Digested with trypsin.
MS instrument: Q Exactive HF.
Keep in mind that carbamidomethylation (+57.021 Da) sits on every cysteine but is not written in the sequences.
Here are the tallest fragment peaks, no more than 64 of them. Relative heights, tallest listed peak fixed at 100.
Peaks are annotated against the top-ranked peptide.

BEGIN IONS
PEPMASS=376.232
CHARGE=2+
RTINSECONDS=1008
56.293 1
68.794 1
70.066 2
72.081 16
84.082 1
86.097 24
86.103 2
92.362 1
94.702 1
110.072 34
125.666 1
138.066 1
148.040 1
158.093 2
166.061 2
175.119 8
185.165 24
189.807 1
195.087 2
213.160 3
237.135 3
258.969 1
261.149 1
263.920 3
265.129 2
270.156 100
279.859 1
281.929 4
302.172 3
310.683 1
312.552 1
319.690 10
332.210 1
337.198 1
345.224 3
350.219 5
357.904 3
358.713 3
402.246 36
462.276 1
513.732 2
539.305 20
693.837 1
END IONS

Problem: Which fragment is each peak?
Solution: V immonium 72.081, L/I immonium 86.097, H immonium 110.072, y1-NH3 158.093, y1 175.119, a2 185.165, HG internal 195.087, b2 213.160, VH internal 237.135, y5^2 270.156, y6^2 319.690, b3-H2O 332.210, y3 345.224, b3 350.219, y4 402.246, y5 539.305

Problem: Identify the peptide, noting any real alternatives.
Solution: LVHGGLR
Confidence in the match: 0.99